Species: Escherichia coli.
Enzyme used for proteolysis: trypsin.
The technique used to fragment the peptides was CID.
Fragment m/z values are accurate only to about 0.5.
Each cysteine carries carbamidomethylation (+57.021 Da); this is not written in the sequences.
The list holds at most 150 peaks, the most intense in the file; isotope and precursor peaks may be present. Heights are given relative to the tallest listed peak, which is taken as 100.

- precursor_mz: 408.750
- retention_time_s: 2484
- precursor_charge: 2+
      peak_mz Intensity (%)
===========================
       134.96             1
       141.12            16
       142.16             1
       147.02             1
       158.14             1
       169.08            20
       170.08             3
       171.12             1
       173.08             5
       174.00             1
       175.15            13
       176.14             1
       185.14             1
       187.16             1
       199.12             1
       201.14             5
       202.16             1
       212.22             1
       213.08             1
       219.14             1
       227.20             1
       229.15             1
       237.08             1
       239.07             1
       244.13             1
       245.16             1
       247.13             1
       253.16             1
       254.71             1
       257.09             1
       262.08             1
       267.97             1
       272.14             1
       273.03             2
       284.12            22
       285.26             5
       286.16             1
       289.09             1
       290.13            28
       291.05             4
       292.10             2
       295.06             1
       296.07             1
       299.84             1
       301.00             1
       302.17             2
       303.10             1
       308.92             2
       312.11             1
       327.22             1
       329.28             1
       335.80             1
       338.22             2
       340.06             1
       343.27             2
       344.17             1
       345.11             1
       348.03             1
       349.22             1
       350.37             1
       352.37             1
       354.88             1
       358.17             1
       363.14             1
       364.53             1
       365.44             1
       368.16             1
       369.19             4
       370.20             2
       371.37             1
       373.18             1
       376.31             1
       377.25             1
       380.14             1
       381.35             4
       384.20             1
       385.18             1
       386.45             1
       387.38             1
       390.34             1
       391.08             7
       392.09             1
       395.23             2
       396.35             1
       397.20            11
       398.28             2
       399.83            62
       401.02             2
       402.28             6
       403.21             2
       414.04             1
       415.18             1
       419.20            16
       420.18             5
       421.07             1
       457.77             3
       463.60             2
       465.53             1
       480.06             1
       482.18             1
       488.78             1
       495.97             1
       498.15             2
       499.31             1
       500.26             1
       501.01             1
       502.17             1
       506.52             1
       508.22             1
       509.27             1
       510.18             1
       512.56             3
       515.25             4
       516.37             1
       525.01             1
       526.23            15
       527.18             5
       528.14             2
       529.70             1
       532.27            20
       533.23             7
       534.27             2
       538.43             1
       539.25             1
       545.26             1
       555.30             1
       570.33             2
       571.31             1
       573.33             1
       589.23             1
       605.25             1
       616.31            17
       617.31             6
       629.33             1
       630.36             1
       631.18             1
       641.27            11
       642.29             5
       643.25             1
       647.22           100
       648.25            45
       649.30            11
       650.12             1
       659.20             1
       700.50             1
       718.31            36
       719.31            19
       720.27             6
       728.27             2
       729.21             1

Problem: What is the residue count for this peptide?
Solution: Peptide length = 7 residues.

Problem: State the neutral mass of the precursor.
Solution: Neutral mass = 2 × (m/z − 1.00728) = 815.485 Da.

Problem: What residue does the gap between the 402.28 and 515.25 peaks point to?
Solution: Gap of 112.97 observed, consistent with residue mass 113.08 for leucine or isoleucine (L/I).

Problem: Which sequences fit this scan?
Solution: SLTIINR, almost certain, 99%

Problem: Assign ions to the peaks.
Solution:
173.08 → a2
175.15 → y1
201.14 → b2
284.12 → b3-H2O
302.17 → b3
397.20 → b4-H2O
398.28 → b4-H2O iso1
399.83 → parent-H2O++
402.28 → y3
403.21 → y3 iso1
515.25 → y4
516.37 → y4 iso1
616.31 → y5
617.31 → y5 iso1

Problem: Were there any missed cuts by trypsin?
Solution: It has none.

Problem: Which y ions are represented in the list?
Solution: y1, y3, y4 and y5.

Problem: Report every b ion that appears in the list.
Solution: b2 and b3.

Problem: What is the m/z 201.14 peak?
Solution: Identity of m/z 201.14: b2 - the first 2 residues (SL), charge 1+.